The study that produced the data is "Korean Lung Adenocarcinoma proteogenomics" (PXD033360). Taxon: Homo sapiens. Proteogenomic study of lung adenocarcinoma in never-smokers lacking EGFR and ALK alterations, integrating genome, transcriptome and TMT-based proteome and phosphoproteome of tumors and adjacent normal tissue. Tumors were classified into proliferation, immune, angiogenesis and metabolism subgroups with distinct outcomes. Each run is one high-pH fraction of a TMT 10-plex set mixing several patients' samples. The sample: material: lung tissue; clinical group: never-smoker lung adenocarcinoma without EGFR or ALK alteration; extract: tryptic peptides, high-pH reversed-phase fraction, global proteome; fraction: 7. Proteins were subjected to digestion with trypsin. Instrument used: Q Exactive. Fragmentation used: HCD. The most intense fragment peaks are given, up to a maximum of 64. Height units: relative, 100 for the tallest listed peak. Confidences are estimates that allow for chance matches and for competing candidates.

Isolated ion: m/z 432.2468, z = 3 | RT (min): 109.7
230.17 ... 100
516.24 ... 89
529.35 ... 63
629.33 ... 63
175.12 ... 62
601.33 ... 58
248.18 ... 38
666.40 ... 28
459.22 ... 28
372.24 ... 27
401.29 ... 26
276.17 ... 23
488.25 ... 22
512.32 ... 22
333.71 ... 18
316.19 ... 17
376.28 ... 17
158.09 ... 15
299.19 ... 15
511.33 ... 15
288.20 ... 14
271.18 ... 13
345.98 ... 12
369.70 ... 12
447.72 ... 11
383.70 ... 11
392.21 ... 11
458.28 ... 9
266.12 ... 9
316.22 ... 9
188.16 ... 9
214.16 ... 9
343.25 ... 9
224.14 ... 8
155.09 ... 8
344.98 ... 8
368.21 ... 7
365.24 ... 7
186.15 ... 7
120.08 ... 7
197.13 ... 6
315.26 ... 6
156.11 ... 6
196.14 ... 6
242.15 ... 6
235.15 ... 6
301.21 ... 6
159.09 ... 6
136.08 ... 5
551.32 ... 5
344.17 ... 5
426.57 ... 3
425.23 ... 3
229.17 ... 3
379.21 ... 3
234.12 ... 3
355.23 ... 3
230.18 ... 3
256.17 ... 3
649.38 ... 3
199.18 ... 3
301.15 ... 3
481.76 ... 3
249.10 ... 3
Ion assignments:
175.12,y1 +R
288.20,y2 +L
401.29,y3 +L
529.35,y4 +Q
666.40,y5 +H
333.71,y5(2+)
299.19,b1 +(tmt)-S(-h2o)
459.22,b2 +C(cam)
516.24,b3 +G
629.33,b4 +L
383.70,b5(2+) +H
447.72,b6(2+) +Q
158.09,y1-NH3
271.18,y2-NH3
511.33,y4-H2O
512.32,y4-NH3
649.38,y5-NH3
488.25,a3
601.33,a4
426.57,parent-NH3(3+)
214.16,int. QL-CO
242.15,int. QL
266.12,int. HQ
355.23,int. QLL
379.21,int. LHQ
230.17,intact tag
ID: (tmt)-S(-h2o)C(cam)GLHQLLR
Confidence: fairly confident
Mods: a TMT 6/10/11-plex tag on the N-terminus, dehydration on S1 and carbamidomethylation on C2 | Formula: C53[13C]4H96N17[15N]O14S | Calculated mass: 1293.7179 Da | Precursor error: +0.5 ppm | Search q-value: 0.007 | Measured neutral mass: 1293.719 Da | Order taken from the database: none